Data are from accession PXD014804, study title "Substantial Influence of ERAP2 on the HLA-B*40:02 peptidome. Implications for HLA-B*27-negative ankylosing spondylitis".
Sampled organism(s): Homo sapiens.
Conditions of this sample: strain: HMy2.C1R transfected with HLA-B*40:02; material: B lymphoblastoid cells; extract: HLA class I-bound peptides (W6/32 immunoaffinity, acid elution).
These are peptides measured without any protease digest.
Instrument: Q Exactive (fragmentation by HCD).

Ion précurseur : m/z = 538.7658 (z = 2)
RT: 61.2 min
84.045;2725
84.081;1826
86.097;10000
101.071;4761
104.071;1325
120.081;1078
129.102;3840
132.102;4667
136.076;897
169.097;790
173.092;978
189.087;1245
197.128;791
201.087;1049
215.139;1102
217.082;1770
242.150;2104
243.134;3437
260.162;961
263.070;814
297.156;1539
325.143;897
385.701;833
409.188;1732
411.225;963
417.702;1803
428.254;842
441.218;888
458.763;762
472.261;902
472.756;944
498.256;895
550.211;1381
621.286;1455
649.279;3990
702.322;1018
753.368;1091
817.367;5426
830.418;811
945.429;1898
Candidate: M(+15.99)DMRVPAQL
P(correct): 0.85
Alternatives: MDM(+15.99)RVPAQL (prob. 0.10)
The site of the modification is ambiguous.
Modified residues: oxidation on M1
Monoisotopic mass: 1075.5154 Da
Intensity explained: 69%
Backbone bonds with an ion: 5 of 8
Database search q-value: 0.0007
Peak annotations (best match):
84.045: Imm-Q-NH3
86.097: Imm-L/I
101.071: Imm-Q
132.102: y1
169.097: internal PA
197.128: internal VP
242.150: y2-H2O
243.134: y2-NH3
260.162: y2
263.070: b2
297.156: internal PAQ
325.143: b5++
409.188: b7++
411.225: y4-NH3
428.254: y4
550.211: b4
621.286: a5
649.279: b5
753.368: b7-CH4SO
817.367: b7
945.429: b8